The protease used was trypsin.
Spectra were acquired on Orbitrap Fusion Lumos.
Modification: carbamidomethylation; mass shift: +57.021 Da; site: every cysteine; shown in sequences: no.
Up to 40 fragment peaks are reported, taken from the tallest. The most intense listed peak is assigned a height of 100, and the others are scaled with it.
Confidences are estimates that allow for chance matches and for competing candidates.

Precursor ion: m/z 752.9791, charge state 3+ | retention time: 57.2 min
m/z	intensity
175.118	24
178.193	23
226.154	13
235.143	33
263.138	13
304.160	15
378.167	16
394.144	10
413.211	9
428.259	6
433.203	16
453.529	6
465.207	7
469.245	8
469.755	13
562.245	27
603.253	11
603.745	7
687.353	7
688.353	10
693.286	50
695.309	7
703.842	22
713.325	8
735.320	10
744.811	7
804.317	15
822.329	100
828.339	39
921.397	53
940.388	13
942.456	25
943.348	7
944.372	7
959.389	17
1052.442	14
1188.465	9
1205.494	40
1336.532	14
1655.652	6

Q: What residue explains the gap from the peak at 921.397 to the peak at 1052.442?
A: Gap of 131.045 observed, consistent with residue mass 131.040 for methionine (M).

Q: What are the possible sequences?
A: VYDPKNEEDDMVEMEEER
Probability correct: 0.99

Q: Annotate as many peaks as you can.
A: y1+ (175.118), y2+ (304.160), y3+ (433.203), y4+ (562.245), y5+ (693.286), y6+ (822.329), y7+ (921.397), y8+ (1052.442), y15++ (940.388), b2+ (263.138), b3+ (378.167), b10+ (1205.494), b10++ (603.253), b11+ (1336.532), y6-H2O+ (804.317), b10-NH3+ (1188.465), a2+ (235.143), internal-PK (226.154)

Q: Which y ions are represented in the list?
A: y1, y2, y3, y4, y5, y6, y7, y8 and y15.